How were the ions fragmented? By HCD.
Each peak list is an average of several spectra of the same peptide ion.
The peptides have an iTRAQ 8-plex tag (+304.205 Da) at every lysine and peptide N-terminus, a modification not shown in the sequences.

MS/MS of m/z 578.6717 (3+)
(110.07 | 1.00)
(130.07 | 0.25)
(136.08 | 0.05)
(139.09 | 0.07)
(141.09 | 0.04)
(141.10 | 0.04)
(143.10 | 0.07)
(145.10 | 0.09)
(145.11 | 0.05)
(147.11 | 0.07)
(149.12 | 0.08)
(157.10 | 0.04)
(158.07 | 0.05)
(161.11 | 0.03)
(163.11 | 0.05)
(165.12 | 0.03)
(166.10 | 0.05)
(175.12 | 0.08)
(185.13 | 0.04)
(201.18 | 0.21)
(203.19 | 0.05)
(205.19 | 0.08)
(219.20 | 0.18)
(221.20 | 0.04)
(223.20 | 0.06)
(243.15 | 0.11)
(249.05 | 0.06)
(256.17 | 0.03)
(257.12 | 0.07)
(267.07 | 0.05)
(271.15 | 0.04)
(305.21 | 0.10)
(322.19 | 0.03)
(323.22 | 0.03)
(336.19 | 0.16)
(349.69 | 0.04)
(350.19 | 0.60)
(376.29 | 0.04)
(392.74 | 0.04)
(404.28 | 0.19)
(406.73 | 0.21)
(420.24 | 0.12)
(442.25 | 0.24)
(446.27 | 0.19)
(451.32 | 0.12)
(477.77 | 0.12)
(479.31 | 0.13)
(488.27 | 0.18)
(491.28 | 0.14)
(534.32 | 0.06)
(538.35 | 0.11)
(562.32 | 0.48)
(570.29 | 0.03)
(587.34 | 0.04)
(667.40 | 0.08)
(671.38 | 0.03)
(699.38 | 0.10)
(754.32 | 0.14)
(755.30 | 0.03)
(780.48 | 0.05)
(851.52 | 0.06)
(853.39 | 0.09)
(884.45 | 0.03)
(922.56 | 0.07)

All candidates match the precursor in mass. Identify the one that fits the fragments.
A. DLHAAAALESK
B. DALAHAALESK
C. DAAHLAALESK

DAAHLAALESK, candidate C. Match counts for b and y ions: 11 for A, 12 for B and 14 for C.

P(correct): 0.99
Peak assignments:
| m/z | ion |
|---|---|
| 110.07 | imm. H |
| 185.13 | LA internal |
| 256.17 | LAA internal |
| 305.21 | intact tag |
| 322.19 | AHL internal |
| 350.19 | b4++ |
| 406.73 | b5++ |
| 420.24 | b1 |
| 442.25 | b6++ |
| 451.32 | y1 |
| 477.77 | b7++ |
| 491.28 | b2 |
| 538.35 | y2 |
| 562.32 | b3 |
| 667.40 | y3 |
| 671.38 | a4 |
| 699.38 | b4 |
| 780.48 | y4 |
| 851.52 | y5 |
| 922.56 | y6 |